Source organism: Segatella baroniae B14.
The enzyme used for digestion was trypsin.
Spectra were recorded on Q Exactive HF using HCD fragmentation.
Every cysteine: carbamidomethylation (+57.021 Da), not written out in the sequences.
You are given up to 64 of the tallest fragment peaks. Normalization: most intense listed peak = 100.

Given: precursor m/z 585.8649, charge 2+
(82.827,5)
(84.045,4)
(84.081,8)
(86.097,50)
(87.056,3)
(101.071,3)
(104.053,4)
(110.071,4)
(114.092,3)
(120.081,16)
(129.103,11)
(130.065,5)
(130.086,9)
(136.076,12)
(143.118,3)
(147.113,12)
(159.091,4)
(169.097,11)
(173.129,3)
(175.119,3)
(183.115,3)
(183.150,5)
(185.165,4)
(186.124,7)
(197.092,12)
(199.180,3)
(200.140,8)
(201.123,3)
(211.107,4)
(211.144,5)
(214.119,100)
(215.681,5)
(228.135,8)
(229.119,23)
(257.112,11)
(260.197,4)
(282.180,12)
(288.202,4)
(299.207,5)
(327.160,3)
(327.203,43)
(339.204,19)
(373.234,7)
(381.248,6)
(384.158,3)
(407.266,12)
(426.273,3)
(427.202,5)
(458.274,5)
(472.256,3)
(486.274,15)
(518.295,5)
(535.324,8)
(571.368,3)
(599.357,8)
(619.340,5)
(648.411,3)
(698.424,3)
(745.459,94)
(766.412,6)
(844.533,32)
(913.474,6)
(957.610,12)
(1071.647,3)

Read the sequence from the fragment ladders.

Precursor m/z 585.8649 at 2+ works out to 1169.715 Da neutral mass.

y series from the C-terminal end, starting value H2O + H+ (19.018):
y1 147.113: +128.095 = K
y2 260.197: +113.084 = L/I
y3 407.266: +147.069 = F
y4 535.324: +128.058 = Q
y5 648.411: +113.087 = L/I
y6 745.459: +97.048 = P
y7 844.533: +99.074 = V
y8 957.610: +113.077 = L/I
y9 1071.647: +114.037 = N
From the final y ion to the whole peptide (MH+): 99.08 = V

b ions, from the N-terminus, starting at a proton (1.007):
b2 214.119: +213.112 = a gap that fits G + R, or N + V (order open)
b3 327.203: +113.084 = L/I
b4 426.273: +99.070 = V

The assignment is VNIVPLQFLK, and calculation gives its mass as 1169.717 Da. Note that the steps do not separate L from I.

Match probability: 99%
Labelled peaks:
147.11,y1
260.20,y2
407.27,y3
535.32,y4
648.41,y5
745.46,y6
373.23,y6++
844.53,y7
957.61,y8
1071.65,y9
214.12,b2
327.20,b3
426.27,b4
129.10,y1-H2O
130.09,y1-NH3
518.30,y4-NH3
197.09,b2-NH3
186.12,a2
299.21,a3
183.15,int. PL-CO
200.14,int. NI-CO
211.14,int. PL
228.14,int. NI
339.20,int. PLQ
486.27,int. PLQF
599.36,int. PLQFL
84.05,imm. Q-NH3
84.08,imm. K-NH3
86.10,imm. L/I
87.06,imm. N
101.07,imm. Q
120.08,imm. F